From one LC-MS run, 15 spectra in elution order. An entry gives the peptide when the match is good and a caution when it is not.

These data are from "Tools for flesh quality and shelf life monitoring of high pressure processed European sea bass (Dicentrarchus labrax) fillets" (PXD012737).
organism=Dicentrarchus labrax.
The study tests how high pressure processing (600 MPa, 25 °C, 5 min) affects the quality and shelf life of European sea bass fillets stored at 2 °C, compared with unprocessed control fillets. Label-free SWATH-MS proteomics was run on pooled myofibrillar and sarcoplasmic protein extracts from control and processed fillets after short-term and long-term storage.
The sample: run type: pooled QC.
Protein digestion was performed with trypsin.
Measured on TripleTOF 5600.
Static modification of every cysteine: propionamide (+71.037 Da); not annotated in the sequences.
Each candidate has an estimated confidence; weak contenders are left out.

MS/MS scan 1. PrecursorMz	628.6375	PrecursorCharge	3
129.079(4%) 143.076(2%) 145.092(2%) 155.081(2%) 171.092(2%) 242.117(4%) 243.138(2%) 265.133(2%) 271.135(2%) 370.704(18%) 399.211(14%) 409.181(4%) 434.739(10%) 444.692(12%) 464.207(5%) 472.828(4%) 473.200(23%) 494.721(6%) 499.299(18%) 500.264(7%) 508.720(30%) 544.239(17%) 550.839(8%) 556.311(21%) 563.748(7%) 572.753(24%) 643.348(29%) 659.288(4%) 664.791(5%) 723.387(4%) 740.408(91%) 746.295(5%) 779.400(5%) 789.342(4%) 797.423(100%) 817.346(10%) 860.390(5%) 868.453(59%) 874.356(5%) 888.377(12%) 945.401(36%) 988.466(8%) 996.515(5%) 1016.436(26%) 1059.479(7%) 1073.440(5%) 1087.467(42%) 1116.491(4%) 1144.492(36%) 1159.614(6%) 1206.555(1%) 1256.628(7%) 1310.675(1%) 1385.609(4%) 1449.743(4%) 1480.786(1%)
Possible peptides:
1. SGDRGESGAAGAAGPSGPAGVR, 90%
Molecular formula: C74H122N28O30 | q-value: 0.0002 | Residues the ladder does not order: S1-G8, P18-R22
Assignments:
155.081  int GP
370.704  y8^2
399.211  y9^2
409.181  b9^2
434.739  y10^2
444.692  b10^2
464.207  b11-H2O^2
473.200  b11^2
499.299  y5
508.720  b12^2
544.239  b13^2
556.311  y6
563.748  b14-H2O^2
572.753  b14^2
643.348  y7
664.791  b16^2
723.387  y8-NH3
740.408  y8
746.295  b8
779.400  y9-H2O
789.342  a9
797.423  y9
817.346  b9
868.453  y10
888.377  b10
945.401  b11
996.515  y12
1016.436  b12
1059.479  a13
1087.467  b13
1116.491  a14
1144.492  b14
1385.609  b17

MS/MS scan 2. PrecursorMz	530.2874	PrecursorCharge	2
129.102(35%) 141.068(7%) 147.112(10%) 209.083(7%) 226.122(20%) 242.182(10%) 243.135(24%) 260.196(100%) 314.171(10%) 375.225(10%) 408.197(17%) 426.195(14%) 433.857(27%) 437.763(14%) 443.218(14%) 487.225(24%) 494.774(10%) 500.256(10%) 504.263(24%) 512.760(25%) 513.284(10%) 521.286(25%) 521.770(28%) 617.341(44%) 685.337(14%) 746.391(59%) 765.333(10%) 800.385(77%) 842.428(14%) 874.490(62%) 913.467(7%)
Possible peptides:
1. ANKEIEDLK, 99%
Molecular formula: C45H78N12O17 | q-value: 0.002 | Residues the ladder does not order: none
Assignments:
129.102  y1-H2O
147.112  y1
243.135  int EI
260.196  y2
375.225  y3
426.195  b4-NH3
443.218  b4
494.774  y8^2
504.263  y4
521.286  prec-H2O^2
521.770  prec-NH3^2
617.341  y5
746.391  y6
800.385  b7
874.490  y7
913.467  b8

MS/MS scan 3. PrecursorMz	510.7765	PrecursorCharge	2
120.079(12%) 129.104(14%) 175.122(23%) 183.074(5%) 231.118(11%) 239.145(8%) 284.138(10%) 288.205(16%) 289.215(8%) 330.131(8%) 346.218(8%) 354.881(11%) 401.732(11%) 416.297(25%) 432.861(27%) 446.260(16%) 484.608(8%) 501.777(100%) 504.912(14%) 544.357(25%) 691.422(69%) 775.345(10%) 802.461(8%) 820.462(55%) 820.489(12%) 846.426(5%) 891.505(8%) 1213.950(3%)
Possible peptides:
1. EAEFQKLR, 99%
Molecular formula: C45H73N13O14 | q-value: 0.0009 | Residues the ladder does not order: none
Assignments:
120.079  Imm-F
175.122  y1
183.074  b2-H2O
288.205  y2
330.131  b3
346.218  y5^2
401.732  y6-H2O^2
416.297  y3
446.260  y7^2
501.777  prec-H2O^2
544.357  y4
691.422  y5
802.461  y6-H2O
820.462  y6
846.426  b7
891.505  y7

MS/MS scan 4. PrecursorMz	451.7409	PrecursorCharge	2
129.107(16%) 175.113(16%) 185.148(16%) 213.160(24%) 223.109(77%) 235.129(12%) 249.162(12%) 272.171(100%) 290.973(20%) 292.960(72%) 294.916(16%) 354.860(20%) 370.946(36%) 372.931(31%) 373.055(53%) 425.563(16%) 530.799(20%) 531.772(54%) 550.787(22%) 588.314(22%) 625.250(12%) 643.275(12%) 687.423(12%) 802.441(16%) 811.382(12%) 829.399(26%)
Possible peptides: unidentified

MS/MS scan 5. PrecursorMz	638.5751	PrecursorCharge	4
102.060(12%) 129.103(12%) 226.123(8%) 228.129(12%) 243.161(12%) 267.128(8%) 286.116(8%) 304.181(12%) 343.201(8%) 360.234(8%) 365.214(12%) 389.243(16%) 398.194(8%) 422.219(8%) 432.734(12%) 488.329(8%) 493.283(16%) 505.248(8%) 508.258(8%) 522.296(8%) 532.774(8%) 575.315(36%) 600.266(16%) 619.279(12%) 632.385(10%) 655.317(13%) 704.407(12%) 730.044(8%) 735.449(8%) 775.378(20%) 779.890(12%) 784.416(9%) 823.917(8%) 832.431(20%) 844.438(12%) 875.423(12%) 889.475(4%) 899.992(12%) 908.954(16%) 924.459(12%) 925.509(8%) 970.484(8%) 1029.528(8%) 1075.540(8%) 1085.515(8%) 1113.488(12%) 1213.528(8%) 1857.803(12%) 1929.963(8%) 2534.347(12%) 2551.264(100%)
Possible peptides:
1. KVQHELEEAQERADIAESQVNK, 90%
Molecular formula: C106H175N33O40 | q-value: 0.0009 | Residues the ladder does not order: K1-V2, Q3-H4, Q10-A16, S18-K22
Assignments:
129.103  y1-H2O
343.201  y3-NH3
432.734  b7^2
493.283  b4
532.774  b9^2
575.315  y5
775.378  y20^3
779.890  y14^2
908.954  y16^2
924.459  b16^2
1929.963  y17

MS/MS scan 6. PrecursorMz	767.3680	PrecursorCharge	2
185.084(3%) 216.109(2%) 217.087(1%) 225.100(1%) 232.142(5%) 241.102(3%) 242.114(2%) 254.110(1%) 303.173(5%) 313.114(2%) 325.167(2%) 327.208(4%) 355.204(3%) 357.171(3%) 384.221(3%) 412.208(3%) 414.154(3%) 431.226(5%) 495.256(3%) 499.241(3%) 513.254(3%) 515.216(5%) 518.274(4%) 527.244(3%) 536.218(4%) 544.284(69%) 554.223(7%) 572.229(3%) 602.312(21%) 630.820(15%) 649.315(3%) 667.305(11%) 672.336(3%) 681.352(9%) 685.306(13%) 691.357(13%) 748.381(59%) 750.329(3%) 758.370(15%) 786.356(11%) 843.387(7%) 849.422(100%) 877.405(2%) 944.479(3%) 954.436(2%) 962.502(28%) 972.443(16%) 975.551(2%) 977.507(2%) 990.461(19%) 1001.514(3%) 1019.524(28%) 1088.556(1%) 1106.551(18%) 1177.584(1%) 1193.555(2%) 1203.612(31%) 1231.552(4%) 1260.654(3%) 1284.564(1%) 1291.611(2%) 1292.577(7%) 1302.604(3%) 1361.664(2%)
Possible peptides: unassigned

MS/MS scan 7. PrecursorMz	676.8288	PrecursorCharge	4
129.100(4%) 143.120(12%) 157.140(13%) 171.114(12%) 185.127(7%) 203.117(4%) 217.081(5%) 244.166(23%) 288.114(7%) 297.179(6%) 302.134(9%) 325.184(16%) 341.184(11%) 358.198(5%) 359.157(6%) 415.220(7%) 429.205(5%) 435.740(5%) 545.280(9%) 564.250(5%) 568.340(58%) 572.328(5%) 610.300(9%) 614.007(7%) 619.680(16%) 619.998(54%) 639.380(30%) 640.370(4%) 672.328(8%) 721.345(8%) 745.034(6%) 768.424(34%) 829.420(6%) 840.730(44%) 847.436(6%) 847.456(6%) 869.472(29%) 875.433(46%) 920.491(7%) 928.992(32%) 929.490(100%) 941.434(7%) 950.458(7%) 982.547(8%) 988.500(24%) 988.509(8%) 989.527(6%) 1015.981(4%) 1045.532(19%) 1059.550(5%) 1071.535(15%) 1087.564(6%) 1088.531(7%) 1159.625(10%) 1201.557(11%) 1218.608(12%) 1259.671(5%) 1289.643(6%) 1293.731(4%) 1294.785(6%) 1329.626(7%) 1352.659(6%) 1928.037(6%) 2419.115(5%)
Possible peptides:
1. AITDAAMMAEELKKEQDTSSHLER, 90%
Molecular formula: C111H186N32O42S2 | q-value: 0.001 | Residues the ladder does not order: A1-I2, D4-A5, E10-K13, E15-D17, T18-R24
Assignments:
185.127  b2
415.220  y7^2
610.300  y15^3
672.328  prec-H2O^4
721.345  y18^3
745.034  y19^3
829.420  y7
840.730  y22^3
950.458  y16^2
1015.981  y17^2
1201.557  y10
1329.626  y11
2419.115  y21

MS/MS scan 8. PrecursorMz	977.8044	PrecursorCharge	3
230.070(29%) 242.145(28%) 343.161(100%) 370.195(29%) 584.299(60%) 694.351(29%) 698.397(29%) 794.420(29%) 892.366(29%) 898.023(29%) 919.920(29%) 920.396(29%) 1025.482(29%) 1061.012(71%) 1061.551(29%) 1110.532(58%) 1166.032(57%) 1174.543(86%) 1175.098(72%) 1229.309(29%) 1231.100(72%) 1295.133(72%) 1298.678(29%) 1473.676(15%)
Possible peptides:
1. NDLQLQVASEGENLSDAEERCEGLIK, 60%
Assignments:
343.161  b3
584.299  b5
694.351  b6-H2O
1025.482  y18^2
1061.012  y19^2
1110.532  y20^2
1166.032  y21-NH3^2
1174.543  y21^2
1231.100  y22^2
1295.133  y23^2

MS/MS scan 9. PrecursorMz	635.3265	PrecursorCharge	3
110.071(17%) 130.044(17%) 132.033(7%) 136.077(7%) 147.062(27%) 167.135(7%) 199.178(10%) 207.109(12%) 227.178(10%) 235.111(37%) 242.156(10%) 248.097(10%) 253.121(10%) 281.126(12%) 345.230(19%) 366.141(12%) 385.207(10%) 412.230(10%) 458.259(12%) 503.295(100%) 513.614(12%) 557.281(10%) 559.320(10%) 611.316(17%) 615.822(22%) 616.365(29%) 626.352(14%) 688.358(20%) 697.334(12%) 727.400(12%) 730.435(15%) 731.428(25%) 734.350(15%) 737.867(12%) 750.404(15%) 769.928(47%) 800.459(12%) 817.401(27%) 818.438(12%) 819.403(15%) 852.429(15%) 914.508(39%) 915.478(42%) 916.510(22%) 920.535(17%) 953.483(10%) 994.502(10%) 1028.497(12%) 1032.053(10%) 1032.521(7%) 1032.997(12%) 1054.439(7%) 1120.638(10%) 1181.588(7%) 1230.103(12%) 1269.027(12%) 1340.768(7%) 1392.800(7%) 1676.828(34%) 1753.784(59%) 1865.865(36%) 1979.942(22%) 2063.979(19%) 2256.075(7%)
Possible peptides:
1. SFMPTGYSLPHDTPLIK, 90%
Molecular formula: C88H134N20O25S | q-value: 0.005 | Residues the ladder does not order: S1-F2, P4-Y7, S8-L9, H11-K17
Assignments:
110.071  Imm-H
136.077  Imm-Y
207.109  a2
235.111  b2
366.141  b3
412.230  y7^2
513.614  y14^3
769.928  y14^2
920.535  y8
1120.638  y10

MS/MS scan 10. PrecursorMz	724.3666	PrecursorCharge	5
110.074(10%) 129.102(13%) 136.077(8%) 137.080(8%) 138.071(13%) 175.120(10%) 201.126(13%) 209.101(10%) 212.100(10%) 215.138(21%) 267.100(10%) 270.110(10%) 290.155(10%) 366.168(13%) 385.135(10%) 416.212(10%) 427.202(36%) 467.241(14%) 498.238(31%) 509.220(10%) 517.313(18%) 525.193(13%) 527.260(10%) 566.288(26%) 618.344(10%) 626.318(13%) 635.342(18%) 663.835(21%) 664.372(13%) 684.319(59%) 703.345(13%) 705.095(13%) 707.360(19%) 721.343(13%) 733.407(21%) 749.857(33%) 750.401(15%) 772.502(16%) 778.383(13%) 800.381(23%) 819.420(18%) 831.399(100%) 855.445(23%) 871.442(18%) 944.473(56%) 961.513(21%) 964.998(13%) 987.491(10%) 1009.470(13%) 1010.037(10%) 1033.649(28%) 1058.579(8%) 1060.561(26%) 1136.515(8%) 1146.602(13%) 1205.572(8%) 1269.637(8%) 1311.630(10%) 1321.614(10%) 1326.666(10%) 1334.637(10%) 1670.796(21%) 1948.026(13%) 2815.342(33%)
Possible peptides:
1. VTVEHPDKLEEKFPQVAATGDGPDIIFWAHDR, 90%
Molecular formula: C164H245N43O50 | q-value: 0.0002 | Residues the ladder does not order: V1-T2, V3-H5, P6-D7, K8-A17, P23-I25, H30-D31
Assignments:
110.074  Imm-H
175.120  y1
201.126  b2
270.110  int DGP
385.135  int DGPD
427.202  y3
498.238  y4
566.288  b5
626.318  y10-H2O^2
663.835  y11^2
684.319  y5
707.360  b19^3
721.343  y12^2
749.857  y13^2
778.383  b7
800.381  y14^2
831.399  y6
944.473  y7
1010.037  b18^2
1060.561  b19^2
1146.602  b21^2
1269.637  y10
1326.666  y11
1670.796  y15
1948.026  b17

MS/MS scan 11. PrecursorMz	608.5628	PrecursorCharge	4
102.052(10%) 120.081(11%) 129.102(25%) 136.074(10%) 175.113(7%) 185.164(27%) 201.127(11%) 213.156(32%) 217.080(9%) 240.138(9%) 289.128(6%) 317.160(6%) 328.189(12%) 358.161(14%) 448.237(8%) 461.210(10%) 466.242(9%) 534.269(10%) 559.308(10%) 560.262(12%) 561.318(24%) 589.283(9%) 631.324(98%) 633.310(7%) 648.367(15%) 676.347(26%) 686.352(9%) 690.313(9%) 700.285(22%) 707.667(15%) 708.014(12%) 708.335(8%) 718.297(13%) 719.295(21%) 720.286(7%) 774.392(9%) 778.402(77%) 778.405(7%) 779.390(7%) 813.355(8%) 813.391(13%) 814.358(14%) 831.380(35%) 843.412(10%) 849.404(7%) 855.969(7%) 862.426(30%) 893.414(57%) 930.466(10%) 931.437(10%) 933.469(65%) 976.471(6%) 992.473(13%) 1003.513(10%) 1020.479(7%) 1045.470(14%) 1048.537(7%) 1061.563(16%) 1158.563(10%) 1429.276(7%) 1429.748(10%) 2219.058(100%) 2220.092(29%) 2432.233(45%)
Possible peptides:
1. VLVDEEKLEWEKAWDICVR, 90%
Molecular formula: C110H171N27O33S | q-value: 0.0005 | Residues the ladder does not order: V1-L2, V3-E11, C17-R19
Assignments:
185.164  a2
213.156  b2
328.189  int LVD
448.237  y3
561.318  y4
676.347  y5
862.426  y6
933.469  y7
1061.563  y8
2219.058  y17
Likely also present: GHYMAGTLVDFPEVMR (3+, m/z 608.29): y4 534.269, y5 631.324, b7 718.297, b8 831.380

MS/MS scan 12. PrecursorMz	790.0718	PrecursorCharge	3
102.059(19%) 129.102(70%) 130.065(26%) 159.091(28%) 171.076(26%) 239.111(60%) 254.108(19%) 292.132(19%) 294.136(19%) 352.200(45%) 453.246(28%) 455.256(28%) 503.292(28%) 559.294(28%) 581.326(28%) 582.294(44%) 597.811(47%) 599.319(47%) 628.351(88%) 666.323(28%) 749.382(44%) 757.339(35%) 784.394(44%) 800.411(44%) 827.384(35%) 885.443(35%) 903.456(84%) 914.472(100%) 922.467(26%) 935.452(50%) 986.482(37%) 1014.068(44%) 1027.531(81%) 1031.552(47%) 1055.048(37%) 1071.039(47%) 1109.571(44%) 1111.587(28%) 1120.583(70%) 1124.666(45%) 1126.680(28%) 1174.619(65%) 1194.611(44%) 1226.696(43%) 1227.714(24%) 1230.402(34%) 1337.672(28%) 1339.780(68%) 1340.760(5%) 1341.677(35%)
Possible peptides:
1. KVNEQLSDIFYKDDLNWLK, 90%
Molecular formula: C109H166N26O33 | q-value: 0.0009 | Residues the ladder does not order: N3-Q5, L6-D8, D13-K19
Assignments:
129.102  y1-H2O
159.091  Imm-W
453.246  b4-H2O
582.294  b5-NH3
597.811  y9^2
599.319  b5
784.394  prec-NH3^3
885.443  y14^2
903.456  y7
914.472  b8
1027.531  b9
1031.552  y8
1071.039  y17^2
1120.583  y18^2
1174.619  b10
1194.611  y9
1337.672  b11
1341.677  y10

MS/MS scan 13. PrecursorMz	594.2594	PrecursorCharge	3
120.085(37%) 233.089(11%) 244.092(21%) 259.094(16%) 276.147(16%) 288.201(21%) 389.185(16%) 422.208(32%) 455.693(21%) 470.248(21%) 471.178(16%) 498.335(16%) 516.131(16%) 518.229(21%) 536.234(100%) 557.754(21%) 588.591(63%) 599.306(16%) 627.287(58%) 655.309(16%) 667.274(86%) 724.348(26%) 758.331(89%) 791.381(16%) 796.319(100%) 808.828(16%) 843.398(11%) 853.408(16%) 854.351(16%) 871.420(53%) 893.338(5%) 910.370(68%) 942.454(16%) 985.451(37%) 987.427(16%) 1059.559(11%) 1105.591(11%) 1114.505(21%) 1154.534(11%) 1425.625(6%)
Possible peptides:
1. FNVHEMLNEMEEMK, 90%
Molecular formula: C75H117N19O25S3 | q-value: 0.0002 | Residues the ladder does not order: F1-E5, E11-K14
Assignments:
244.092  int NE
259.094  int EE
389.185  y3-H2O
455.693  y7^2
518.229  y4-H2O
536.234  y4
557.754  b9^2
588.591  prec-NH3^3
627.287  b5
667.274  y5
758.331  b6
796.319  y6
808.828  b13-H2O^2
853.408  b7-H2O
871.420  b7
893.338  y7-NH3
910.370  y7
985.451  b8
1114.505  b9

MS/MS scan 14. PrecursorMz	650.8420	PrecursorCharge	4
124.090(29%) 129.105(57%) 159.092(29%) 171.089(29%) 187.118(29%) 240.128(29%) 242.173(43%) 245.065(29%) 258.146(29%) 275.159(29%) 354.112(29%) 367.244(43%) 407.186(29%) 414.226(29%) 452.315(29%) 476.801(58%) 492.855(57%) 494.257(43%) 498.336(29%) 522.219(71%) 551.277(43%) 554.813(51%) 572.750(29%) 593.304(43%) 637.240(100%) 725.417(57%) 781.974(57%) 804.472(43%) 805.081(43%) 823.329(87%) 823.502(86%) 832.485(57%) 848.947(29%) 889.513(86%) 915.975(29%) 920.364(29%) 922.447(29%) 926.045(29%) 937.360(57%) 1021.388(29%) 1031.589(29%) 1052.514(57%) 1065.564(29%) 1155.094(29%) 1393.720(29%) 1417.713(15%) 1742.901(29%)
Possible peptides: unidentified

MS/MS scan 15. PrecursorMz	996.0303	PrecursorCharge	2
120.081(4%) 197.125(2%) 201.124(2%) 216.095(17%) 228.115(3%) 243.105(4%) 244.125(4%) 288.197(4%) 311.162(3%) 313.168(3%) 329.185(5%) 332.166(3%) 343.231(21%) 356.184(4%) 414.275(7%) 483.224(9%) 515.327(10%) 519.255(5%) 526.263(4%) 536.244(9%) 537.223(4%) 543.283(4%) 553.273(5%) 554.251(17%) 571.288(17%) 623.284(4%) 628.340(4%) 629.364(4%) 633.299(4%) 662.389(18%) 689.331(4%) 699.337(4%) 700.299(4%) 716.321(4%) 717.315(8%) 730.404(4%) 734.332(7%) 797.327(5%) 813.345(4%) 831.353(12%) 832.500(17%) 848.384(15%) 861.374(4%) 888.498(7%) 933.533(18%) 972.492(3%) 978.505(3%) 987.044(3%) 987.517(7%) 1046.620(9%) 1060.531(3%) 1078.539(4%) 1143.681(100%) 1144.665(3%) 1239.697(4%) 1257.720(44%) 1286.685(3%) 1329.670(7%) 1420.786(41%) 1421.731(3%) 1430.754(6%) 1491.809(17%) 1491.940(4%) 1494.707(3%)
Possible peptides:
1. TNIGNAYNPLTGIFTAPVK, 99%
Molecular formula: C91H143N23O27 | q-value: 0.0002 | Residues the ladder does not order: T1-N2, G4-N5, G12-I13, P17-K19
Assignments:
120.081  Imm-F
216.095  b2
329.185  b3
343.231  y3
414.275  y4
483.224  b5-NH3
515.327  y5
553.273  b6-H2O
554.251  b6-NH3
571.288  b6
629.364  y12^2
662.389  y6
717.315  b7-NH3
831.353  b8-NH3
832.500  y8
848.384  b8
888.498  y17^2
933.533  y9
987.044  prec-H2O^2
987.517  prec-NH3^2
1046.620  y10
1143.681  y11
1239.697  y12-H2O
1257.720  y12
1329.670  b13
1420.786  y13
1491.809  y14